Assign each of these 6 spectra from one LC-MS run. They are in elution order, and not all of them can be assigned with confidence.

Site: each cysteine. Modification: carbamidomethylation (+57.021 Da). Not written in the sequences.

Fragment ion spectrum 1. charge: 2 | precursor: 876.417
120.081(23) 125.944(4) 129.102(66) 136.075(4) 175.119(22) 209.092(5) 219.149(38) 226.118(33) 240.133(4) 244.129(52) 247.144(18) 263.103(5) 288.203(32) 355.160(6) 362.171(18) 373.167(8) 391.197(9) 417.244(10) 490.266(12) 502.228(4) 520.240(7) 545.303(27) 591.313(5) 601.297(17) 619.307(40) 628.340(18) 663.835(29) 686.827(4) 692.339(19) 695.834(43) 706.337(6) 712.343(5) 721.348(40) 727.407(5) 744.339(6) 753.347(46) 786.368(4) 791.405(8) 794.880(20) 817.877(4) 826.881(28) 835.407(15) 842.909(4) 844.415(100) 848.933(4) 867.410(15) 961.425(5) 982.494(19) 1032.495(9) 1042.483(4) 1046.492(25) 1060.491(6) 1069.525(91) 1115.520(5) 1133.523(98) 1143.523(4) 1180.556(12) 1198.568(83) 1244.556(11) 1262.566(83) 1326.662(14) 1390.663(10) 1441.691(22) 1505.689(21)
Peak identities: 175.119 y1 +R; 288.203 y2 +L; 417.244 y3 +E; 545.303 y5 +GA; 692.339 y6 +M[Oxidation]; 791.405 y7 +V; 1046.492 y10 +N[Ammonia-loss]GT; 1133.523 y11 +S; 1262.566 y12 +E; 1390.663 y13 +K; 695.834 y13^2; 1505.689 y14 +D; 753.347 y14^2; 826.881 y15^2 +F; 247.144 b2 +VF; 362.171 b3 +D; 490.266 b4 +K; 619.307 b5 +E; 706.337 b6 +S; 961.425 b9 +N[Ammonia-loss]GT; 1060.491 b10 +V; 628.340 y6-64; 727.407 y7-64; 982.494 y10-64; 1069.525 y11-64; 1115.520 y11-18; 1198.568 y12-64; 1244.556 y12-18; 1326.662 y13-64; 663.835 y13-64^2; 686.827 y13-18^2; 1441.691 y14-64; 721.348 y14-64^2; 744.339 y14-18^2; 794.880 y15-64^2; 817.877 y15-18^2; 601.297 b5-18; 1042.483 b10-18; 1143.523 b11-64; 219.149 a2; 591.313 a5; 1032.495 a10; 844.415 p-64^2; 867.410 p-18^2; 244.129 int(DK); 263.103 int(FD); 355.160 int(N[Ammonia-loss]GTV); 391.197 int(FDK); 520.240 int(FDKE); 120.081 imm F
Candidate: VFDKESN[Ammonia-loss]GTVM[Oxidation]GAELR (prob. 0.70); none of these (prob. 0.30)
Measured neutral mass: 1750.819 Da

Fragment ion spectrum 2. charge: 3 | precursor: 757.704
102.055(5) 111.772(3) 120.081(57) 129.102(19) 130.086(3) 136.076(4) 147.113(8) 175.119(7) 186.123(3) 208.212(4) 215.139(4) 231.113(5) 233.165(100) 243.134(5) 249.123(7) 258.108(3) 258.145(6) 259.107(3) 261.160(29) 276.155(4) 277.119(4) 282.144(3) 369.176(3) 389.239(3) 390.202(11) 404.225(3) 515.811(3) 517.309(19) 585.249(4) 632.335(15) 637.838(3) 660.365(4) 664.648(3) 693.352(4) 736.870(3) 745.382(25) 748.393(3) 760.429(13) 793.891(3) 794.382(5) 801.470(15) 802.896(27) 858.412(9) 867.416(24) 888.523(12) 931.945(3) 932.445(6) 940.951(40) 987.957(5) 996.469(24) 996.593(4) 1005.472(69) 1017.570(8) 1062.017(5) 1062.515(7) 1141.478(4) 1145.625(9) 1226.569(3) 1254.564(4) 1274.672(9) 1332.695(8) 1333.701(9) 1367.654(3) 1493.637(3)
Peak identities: 175.119 y1 +R; 404.225 y3 +QT; 517.309 y4 +L; 632.335 y5 +D; 760.429 y6 +K; 888.523 y7 +K; 1017.570 y8 +E; 1145.625 y9 +Q; 1274.672 y10 +E; 637.838 y10^2; 745.382 y12^2 +SQ; 802.896 y13^2 +D; 867.416 y14^2 +E; 940.951 y15^2 +F; 1005.472 y16^2 +E; 1062.017 y17^2 +I; 261.160 b2 +FI; 390.202 b3 +E; 693.352 y11-17^2; 736.870 y12-17^2; 793.891 y13-18^2; 794.382 y13-17^2; 858.412 y14-18^2; 931.945 y15-18^2; 932.445 y15-17^2; 996.469 y16-18^2; 1493.637 b12-17; 233.165 a2; 215.139 int(IE-28); 243.134 int(IE); 249.123 int(EF-28); 258.108 int(QE); 258.145 int(EK); 259.107 int(EF-18); 277.119 int(EF); 102.055 imm E; 120.081 imm F; 1062.515 y17^2 M+1
Candidate: FIEFEDSQEQEKKDLQTR isolated at M+1 (prob. 0.99)
Bond coverage: 15 of 17
Protein: C-Jun-amino-terminal kinase-interacting protein 4 (SPAG9, O60271)
Organism: Homo sapiens
Measured neutral mass: 2270.090 Da (M+1 peak)

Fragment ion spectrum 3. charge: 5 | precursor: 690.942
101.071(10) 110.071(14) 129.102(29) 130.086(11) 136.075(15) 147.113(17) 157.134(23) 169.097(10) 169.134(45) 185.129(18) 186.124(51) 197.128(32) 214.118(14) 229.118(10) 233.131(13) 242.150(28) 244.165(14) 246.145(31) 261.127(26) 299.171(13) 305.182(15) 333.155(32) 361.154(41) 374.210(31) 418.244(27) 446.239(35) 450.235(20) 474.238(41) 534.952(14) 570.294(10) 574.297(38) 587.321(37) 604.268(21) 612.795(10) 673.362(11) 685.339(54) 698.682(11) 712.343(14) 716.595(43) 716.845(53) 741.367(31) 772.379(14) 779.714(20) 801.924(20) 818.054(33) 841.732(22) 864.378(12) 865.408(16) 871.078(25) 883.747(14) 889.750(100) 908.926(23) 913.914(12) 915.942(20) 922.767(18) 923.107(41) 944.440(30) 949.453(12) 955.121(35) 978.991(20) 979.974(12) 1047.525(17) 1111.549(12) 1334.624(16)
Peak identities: 147.113 y1 +K; 305.182 y3 +GT; 978.991 y16^2; 1047.525 y17^2 +H; 698.682 y17^3; 1111.549 y19^2 +GA; 741.367 y19^3; 779.714 y20^3 +D; 818.054 y21^3 +D; 841.732 y22^3 +A; 889.750 y24^3 +GS; 922.767 y25^3 +V; 955.121 y26^3 +P; 214.118 b2 +NV; 361.154 b3 +M[Oxidation]; 474.238 b4 +L; 587.321 b5 +L; 129.102 y1-18; 130.086 y1-17; 570.294 b5-17; 186.124 a2; 333.155 a3; 374.210 int(M[Oxidation]LL); 101.071 imm Q; 110.071 imm H; 136.075 imm Y; 923.107 y25^3 M+1
Candidate: NVM[Oxidation]LLPVGSADDGAHSQNEKLNRYNYIEGTK isolated at M+1 (prob. 0.90)
Bond coverage: 14 of 30
Protein: Cytosolic non-specific dipeptidase (CNDP2, Q96KP4)
Organism: Homo sapiens
Measured neutral mass: 3449.674 Da (M+1 peak)

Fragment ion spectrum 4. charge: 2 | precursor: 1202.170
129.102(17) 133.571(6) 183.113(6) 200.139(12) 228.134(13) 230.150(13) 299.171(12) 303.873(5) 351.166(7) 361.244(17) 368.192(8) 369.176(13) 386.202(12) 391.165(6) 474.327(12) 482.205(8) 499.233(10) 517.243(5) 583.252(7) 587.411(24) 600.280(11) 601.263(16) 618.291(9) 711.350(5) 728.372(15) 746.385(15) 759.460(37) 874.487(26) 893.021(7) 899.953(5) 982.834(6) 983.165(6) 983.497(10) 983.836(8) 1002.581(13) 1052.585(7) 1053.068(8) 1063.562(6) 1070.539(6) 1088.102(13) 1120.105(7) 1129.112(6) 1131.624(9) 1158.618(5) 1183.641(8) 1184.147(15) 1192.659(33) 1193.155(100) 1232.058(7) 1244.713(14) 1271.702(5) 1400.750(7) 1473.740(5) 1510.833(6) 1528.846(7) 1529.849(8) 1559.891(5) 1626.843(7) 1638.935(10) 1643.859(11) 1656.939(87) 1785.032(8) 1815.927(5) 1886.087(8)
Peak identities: 361.244 y3 +TLK; 474.327 y4 +L; 587.411 y5 +I; 759.460 y7 +GD; 874.487 y8 +N[Deamidated]; 1002.581 y9 +K; 1131.624 y10 +E; 1244.713 y11 +I; 1559.891 y14 +TTI; 1656.939 y15 +P; 1785.032 y16 +K; 893.021 y16^2; 1886.087 y17 +T; 1052.585 y19^2 +SM; 1088.102 y20^2 +A; 228.134 b2 +QV; 299.171 b3 +A; 386.202 b4 +S; 517.243 b5 +M; 618.291 b6 +T; 746.385 b7 +K; 1158.618 b11; 1271.702 b12 +I; 1400.750 b13 +E; 1528.846 b14 +K; 1643.859 b15 +N[Deamidated]; 1815.927 b17 +GD; 129.102 y1-18; 1638.935 y15-18; 1129.112 y21-17^2; 368.192 b4-18; 369.176 b4-17; 499.233 b5-18; 600.280 b6-18; 601.263 b6-17; 728.372 b7-18; 1510.833 b14-18; 1626.843 b15-17; 899.953 b17-17^2; 1063.562 b20-17^2; 1120.105 b21-17^2; 200.139 a2; 1192.659 p-18^2; 1193.155 p-17^2; 230.150 int(TK); 391.165 int(ASMT); 1529.849 b14 M+1
Candidate: QVASMTKPTTIIEKN[Deamidated]GDILTLK isolated at M+1 (prob. 0.90)
Bond coverage: 15 of 21
Protein: Fatty acid-binding protein, heart (FABP3, P05413)
Organism: Homo sapiens
Measured neutral mass: 2402.325 Da (M+1 peak)

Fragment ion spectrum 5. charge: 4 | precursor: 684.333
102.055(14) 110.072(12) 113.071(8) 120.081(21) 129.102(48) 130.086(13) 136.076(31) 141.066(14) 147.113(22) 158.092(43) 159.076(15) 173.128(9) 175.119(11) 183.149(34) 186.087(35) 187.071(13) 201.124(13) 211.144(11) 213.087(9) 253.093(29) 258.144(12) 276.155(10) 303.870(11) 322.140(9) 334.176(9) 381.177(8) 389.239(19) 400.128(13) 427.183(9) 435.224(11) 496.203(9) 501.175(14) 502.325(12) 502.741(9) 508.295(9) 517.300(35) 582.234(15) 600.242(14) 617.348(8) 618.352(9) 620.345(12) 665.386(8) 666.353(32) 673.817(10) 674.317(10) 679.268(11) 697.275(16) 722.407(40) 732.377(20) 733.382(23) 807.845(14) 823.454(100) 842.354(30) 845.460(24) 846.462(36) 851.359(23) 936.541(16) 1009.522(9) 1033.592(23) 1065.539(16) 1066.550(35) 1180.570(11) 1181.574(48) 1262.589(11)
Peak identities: 147.113 y1 +K; 276.155 y2 +E; 389.239 y3 +L; 502.325 y4 +L; 665.386 y5 +Y; 722.407 y6 +G; 823.454 y7 +T; 936.541 y8 +I; 1033.592 y9 +P; 517.300 y9^2; 253.093 b2 +DH; 400.128 b3 +M[Oxidation]; 501.175 b4 +T; 600.242 b5 +V; 807.845 b15^2; 851.359 b16^2 +S; 129.102 y1-18; 130.086 y1-17; 258.144 y2-18; 508.295 y9-18^2; 582.234 b5-18; 842.354 b16-18^2; 141.066 int(TG-18); 159.076 int(TG); 173.128 int(TV-28); 183.149 int(PI-28); 187.071 int(AD); 201.124 int(TV); 211.144 int(PI); 322.140 int(TGY); 334.176 int(GYL); 381.177 int(PPAD); 435.224 int(ITGY); 496.203 int(PPADD); 102.055 imm E; 110.072 imm H; 136.076 imm Y
Candidate: DHM[Oxidation]TVSW[Trp->Kynurenin]KPPADDGGSPITGYLLEK (prob. 0.75); none of these (prob. 0.25)
Measured neutral mass: 2733.303 Da

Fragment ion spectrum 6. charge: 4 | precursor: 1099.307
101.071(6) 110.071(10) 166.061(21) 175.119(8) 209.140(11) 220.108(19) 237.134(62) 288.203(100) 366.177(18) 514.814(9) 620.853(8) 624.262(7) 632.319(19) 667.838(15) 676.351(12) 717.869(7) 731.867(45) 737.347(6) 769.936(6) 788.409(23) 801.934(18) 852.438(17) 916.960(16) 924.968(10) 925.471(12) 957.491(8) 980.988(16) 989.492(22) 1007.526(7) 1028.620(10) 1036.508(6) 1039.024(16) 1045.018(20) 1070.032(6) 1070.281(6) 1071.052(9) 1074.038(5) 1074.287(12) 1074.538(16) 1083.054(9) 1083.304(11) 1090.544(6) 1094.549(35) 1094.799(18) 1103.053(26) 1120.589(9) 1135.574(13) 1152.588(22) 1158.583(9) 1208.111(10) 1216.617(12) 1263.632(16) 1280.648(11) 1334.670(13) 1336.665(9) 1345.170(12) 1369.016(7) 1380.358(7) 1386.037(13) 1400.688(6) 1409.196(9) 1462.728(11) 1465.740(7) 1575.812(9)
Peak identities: 175.119 y1 +R; 288.203 y2 +I; 1028.620 y9; 514.814 y9^2; 620.853 y11^2 +PD; 801.934 y14^2 +M[Oxidation]SK; 924.968 y16^2 +MD; 989.492 y17^2 +E; 1039.024 y18^2 +V; 1103.053 y19^2 +Q; 1152.588 y20^2 +V; 1216.617 y21^2 +Q; 1280.648 y22^2 +Q; 1345.170 y23^2 +E; 1409.196 y24^2 +Q; 1465.740 y25^2 +L; 1386.037 y35^3; 1074.038 y36^4 +H; 237.134 b2 +VH; 366.177 b3 +E; 624.262 b5 +EE; 737.347 b6 +I; 1135.574 b9 +REL; 1263.632 b10 +Q; 632.319 b10^2; 1334.670 b11 +A; 667.838 b11^2; 1462.728 b12 +Q; 731.867 b12^2; 1575.812 b13 +L; 788.409 b13^2; 852.438 b14^2 +Q; 916.960 b15^2 +E; 980.988 b16^2 +Q; 1045.018 b17^2 +Q; 1094.549 b18^2 +V; 1158.583 b19^2 +Q; 1208.111 b20^2 +V; 769.936 y14-64^2; 957.491 y17-64^2; 1071.052 y19-64^2; 1120.589 y20-64^2; 1336.665 y23-17^2; 1400.688 y24-17^2; 1036.508 b17-17^2; 209.140 a2; 101.071 imm Q; 110.071 imm H; 925.471 y16^2 M+1; 1074.287 y36^4 M+1; 1074.538 y36^4 M+2
Candidate: VHEEEIRELQAQLQEQQVQVEMDM[Oxidation]SKPDLTAALRDIR isolated at M+2 (prob. 0.95)
Bond coverage: 23 of 36
Protein: Desmin (DES, P17661)
Organism: Homo sapiens
Measured neutral mass: 4393.199 Da (M+2 peak)

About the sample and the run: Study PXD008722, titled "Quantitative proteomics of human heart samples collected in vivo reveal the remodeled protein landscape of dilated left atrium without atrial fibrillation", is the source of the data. Sample from Homo sapiens. Proteins were proteolysed with trypsin. Acquisition: HCD on Q Exactive.